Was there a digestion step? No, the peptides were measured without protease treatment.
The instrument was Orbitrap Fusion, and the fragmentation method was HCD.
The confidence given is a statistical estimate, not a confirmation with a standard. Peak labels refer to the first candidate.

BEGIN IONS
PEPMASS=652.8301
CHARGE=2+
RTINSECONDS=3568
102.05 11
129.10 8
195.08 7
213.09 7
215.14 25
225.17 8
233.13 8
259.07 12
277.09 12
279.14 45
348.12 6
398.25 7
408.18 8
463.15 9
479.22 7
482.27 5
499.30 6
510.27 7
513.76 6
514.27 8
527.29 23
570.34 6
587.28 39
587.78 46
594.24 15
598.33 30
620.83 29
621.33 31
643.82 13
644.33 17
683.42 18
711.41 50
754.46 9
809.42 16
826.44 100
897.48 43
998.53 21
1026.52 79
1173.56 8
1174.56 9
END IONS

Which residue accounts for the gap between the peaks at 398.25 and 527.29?
The step is 129.04; glutamate (E) has residue mass 129.04 and matches it.

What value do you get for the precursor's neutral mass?
It is 1303.646 Da, since (m/z − 1.00728) × 2 gives that value.

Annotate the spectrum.
m/z 826.44: b(7)
m/z 1026.52: b(9)
m/z 711.41: b(6)
m/z 587.78: b(10)²⁺ M+1
m/z 279.14: y(2)
m/z 897.48: b(8)
m/z 587.28: b(10)²⁺
m/z 621.33: precursor-CH4SO²⁺ M+1
m/z 598.33: b(5)
m/z 620.83: precursor-CH4SO²⁺
m/z 215.14: y(2)-CH4SO
m/z 527.29: b(4)
m/z 998.53: a(9)
m/z 683.42: a(6)
m/z 644.33: precursor-H2O²⁺ M+1
m/z 809.42: b(7)-NH3
m/z 594.24: y(5)
m/z 643.82: precursor-H2O²⁺
m/z 259.07: internal-EM[Oxidation]-H2O
m/z 277.09: internal-EM[Oxidation]
m/z 102.05: immonium E
m/z 463.15: internal-DAEM[Oxidation]
m/z 1174.56: b(10) M+1
m/z 1173.56: b(10)
m/z 408.18: y(3)
m/z 398.25: b(3)
m/z 510.27: b(4)-NH3
m/z 479.22: y(4)
m/z 513.76: b(9)²⁺
m/z 499.30: a(4)
m/z 570.34: a(5)
m/z 348.12: internal-AEM[Oxidation]

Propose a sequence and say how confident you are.
RLQEALDAEM[Oxidation]L [near certain, 99%]

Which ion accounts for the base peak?
m/z 826.44 is assigned as b(7), that is, the first 7 residues (RLQEALD), charge 1+.

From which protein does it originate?
Heterogeneous nuclear ribonucleoprotein U-like protein 2 (HNRNPUL2, Q1KMD3), residues 32 to 42.

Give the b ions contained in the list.
b3, b4, b5, b6, b7, b8, b9 and b10.